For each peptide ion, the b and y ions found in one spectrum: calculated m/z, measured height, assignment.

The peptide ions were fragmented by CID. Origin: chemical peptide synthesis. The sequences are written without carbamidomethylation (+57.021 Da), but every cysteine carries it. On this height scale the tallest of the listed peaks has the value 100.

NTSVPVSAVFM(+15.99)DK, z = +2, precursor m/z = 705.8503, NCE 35
216.10  4 [b2]
262.14  1 [y2]
303.13  1 [b3]
402.20  7 [b4]
409.18  1 [y3]
499.25  1 [b5]
505.25  5 [y9^2]
554.79  1 [y10^2]
556.24  4 [y4]
598.30  2 [y11^2]
598.32  2 [b6]
648.83  2 [y12^2]
655.31  2 [y5]
685.35  1 [b7]
726.35  2 [y6]
756.39  1 [b8]
813.38  4 [y7]
855.46  2 [b9]
912.45  1 [y8]
1002.53  1 [b10]
1009.50  100 [y9]
1108.57  5 [y10]
1149.56  1 [b11]
1195.60  7 [y11]
1264.59  1 [b12]

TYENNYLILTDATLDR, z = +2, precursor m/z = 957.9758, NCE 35
290.15  3 [y2]
394.16  1 [b3]
403.23  3 [y3]
452.74  1 [y8^2]
504.28  8 [y4]
508.20  1 [b4]
509.28  1 [y9^2]
575.31  9 [y5]
622.25  4 [b5]
690.34  24 [y6]
704.38  1 [y12^2]
761.40  1 [y13^2]
785.31  8 [b6]
791.39  50 [y7]
825.92  9 [y14^2]
898.39  7 [b7]
904.47  100 [y8]
907.45  1 [y15^2]
1011.48  19 [b8]
1017.56  49 [y9]
1124.56  12 [b9]
1130.64  42 [y10]
1225.61  6 [b10]
1293.70  18 [y11]
1340.64  4 [b11]
1407.75  6 [y12]
1411.67  6 [b12]
1512.72  2 [b13]
1521.79  5 [y13]
1625.81  2 [b14]
1650.83  3 [y14]
1740.83  3 [b15]

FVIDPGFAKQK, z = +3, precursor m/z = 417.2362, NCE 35
138.09  1 [y2^2]
147.11  1 [y1]
202.14  1 [y3^2]
237.66  1 [y4^2]
247.14  14 [b2]
275.17  1 [y2]
311.19  1 [y5^2]
339.70  1 [y6^2]
360.23  1 [b3]
388.23  34 [y7^2]
403.27  1 [y3]
445.74  4 [y8^2]
474.30  1 [y4]
475.26  6 [b4]
488.27  1 [b9^2]
502.28  100 [y9^2]
551.82  3 [y10^2]
552.30  2 [b10^2]
572.31  1 [b5]
621.37  1 [y5]
629.33  1 [b6]
678.39  1 [y6]
775.45  1 [y7]
776.40  1 [b7]
847.43  1 [b8]
890.47  1 [y8]
975.53  1 [b9]

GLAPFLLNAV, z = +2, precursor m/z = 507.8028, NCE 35
171.11  7 [b2]
189.12  3 [y2]
242.15  18 [b3]
303.17  22 [y3]
339.20  4 [b4]
416.25  73 [y4]
486.27  63 [b5]
529.33  33 [y5]
599.36  100 [b6]
676.40  6 [y6]
712.44  49 [b7]
773.46  65 [y7]
826.48  9 [b8]
844.49  3 [y8]
897.52  18 [b9]
957.58  1 [y9]

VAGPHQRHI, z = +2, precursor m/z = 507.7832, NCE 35
171.11  2 [b2]
228.13  1 [b3]
269.16  7 [y2]
277.16  1 [y4^2]
325.19  1 [b4]
345.69  18 [y5^2]
373.71  2 [b7^2]
394.22  26 [y6^2]
422.73  100 [y7^2]
425.26  11 [y3]
442.24  73 [b8^2]
458.25  42 [y8^2]
462.25  8 [b5]
553.32  17 [y4]
590.30  5 [b6]
690.38  5 [y5]
746.41  15 [b7]
787.43  2 [y6]
844.45  7 [y7]
883.46  2 [b8]
915.49  1 [y8]

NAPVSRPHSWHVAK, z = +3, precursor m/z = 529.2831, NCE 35
159.11  1 [y3^2]
186.09  4 [b2]
218.15  1 [y2]
283.14  1 [b3]
313.17  1 [b6^2]
317.22  1 [y3]
364.20  1 [y6^2]
382.21  1 [b4]
430.23  1 [b8^2]
432.73  1 [y7^2]
454.28  1 [y4]
469.24  1 [b5]
473.75  1 [b9^2]
481.25  1 [y8^2]
559.30  1 [y9^2]
566.79  1 [b10^2]
602.82  3 [y10^2]
625.34  1 [b6]
640.36  1 [y5]
652.35  3 [y11^2]
684.85  1 [b12^2]
700.88  100 [y12^2]
720.37  4 [b13^2]
722.39  1 [b7]
727.39  1 [y6]
736.40  1 [y13^2]
859.45  1 [b8]
864.45  1 [y7]
961.50  1 [y8]
1204.63  1 [y10]

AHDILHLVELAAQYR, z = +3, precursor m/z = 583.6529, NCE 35
175.12  2 [y1]
209.10  16 [b2]
219.11  1 [b4^2]
233.62  1 [y3^2]
269.14  1 [y4^2]
275.65  1 [b5^2]
304.66  1 [y5^2]
324.13  6 [b3]
338.18  14 [y2]
344.18  54 [b6^2]
361.20  3 [y6^2]
400.72  66 [b7^2]
425.72  1 [y7^2]
437.21  6 [b4]
450.26  70 [b8^2]
466.24  28 [y3]
475.26  2 [y8^2]
514.78  85 [b9^2]
531.80  3 [y9^2]
537.28  90 [y4]
550.30  18 [b5]
600.33  9 [y10^2]
606.84  100 [b11^2]
608.32  97 [y5]
642.36  29 [b12^2]
656.87  5 [y11^2]
687.36  27 [b6]
706.39  18 [b13^2]
713.41  10 [y12^2]
721.40  52 [y6]
770.93  93 [y13^2]
787.92  7 [b14^2]
800.44  9 [b7]
839.46  1 [y14^2]
850.44  87 [y7]
899.51  5 [b8]
949.51  38 [y8]
1028.55  8 [b9]
1062.59  8 [y9]
1141.64  1 [b10]
1199.65  1 [y10]
1212.67  1 [b11]
1283.71  1 [b12]

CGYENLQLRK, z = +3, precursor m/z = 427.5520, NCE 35
147.11  3 [y1]
152.11  1 [y2^2]
208.65  3 [y3^2]
218.06  7 [b2]
272.68  5 [y4^2]
303.21  6 [y2]
329.22  10 [y5^2]
381.12  12 [b3]
386.25  31 [y6^2]
416.30  50 [y3]
450.77  52 [y7^2]
510.17  6 [b4]
532.30  88 [y8^2]
544.36  25 [y4]
560.81  100 [y9^2]
567.77  12 [b9^2]
624.21  18 [b5]
657.44  3 [y5]
737.29  3 [b6]
771.48  1 [y6]
865.35  1 [b7]
900.53  1 [y7]
978.43  1 [b8]

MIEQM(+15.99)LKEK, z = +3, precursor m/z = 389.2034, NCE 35
138.58  1 [y2^2]
147.11  1 [y1]
202.63  1 [y3^2]
245.13  10 [b2]
259.17  1 [y4^2]
276.16  1 [y2]
332.69  1 [y5^2]
396.72  2 [y6^2]
404.25  1 [y3]
445.73  1 [b7^2]
461.24  100 [y7^2]
502.23  1 [b4]
510.25  2 [b8^2]
517.78  49 [y8^2]
649.27  1 [b5]
664.37  1 [y5]
762.35  1 [b6]
792.43  1 [y6]
890.45  1 [b7]
921.47  1 [y7]

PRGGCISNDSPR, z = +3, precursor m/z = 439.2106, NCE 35
156.09  1 [b3^2]
175.12  10 [y1]
180.11  2 [y3^2]
254.16  7 [b2]
264.62  17 [b5^2]
272.17  27 [y2]
294.64  25 [y5^2]
311.18  27 [b3]
321.16  46 [b6^2]
338.16  30 [y6^2]
359.20  49 [y3]
364.68  77 [b7^2]
368.20  18 [b4]
394.70  12 [y7^2]
421.70  82 [b8^2]
474.23  88 [y4]
479.21  75 [b9^2]
503.22  4 [y9^2]
522.73  14 [b10^2]
528.23  46 [b5]
571.26  22 [b11^2]
588.27  100 [y5]
641.32  34 [b6]
675.31  61 [y6]
728.35  8 [b7]
788.39  1 [y7]
842.39  1 [b8]
957.42  1 [b9]
1005.44  1 [y9]

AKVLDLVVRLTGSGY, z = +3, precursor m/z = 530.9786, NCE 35
182.08  11 [y1]
200.14  2 [b2]
239.10  13 [y2]
264.16  1 [b5^2]
299.21  1 [b3]
320.71  1 [b6^2]
326.13  6 [y3]
370.24  6 [b7^2]
377.20  1 [y7^2]
383.16  39 [y4]
412.29  1 [b4]
419.77  4 [b8^2]
426.73  6 [y8^2]
476.27  2 [y9^2]
484.20  6 [y5]
497.82  11 [b9^2]
527.32  1 [b5]
554.37  14 [b10^2]
590.32  1 [y11^2]
597.29  8 [y6]
604.89  100 [b11^2]
633.40  18 [b12^2]
640.40  5 [b6]
646.86  1 [y12^2]
676.92  66 [b13^2]
696.40  42 [y13^2]
705.43  58 [b14^2]
739.47  5 [b7]
753.39  4 [y7]
760.45  1 [y14^2]
838.54  1 [b8]
852.46  7 [y8]
951.53  1 [y9]
994.64  1 [b9]
1107.72  1 [b10]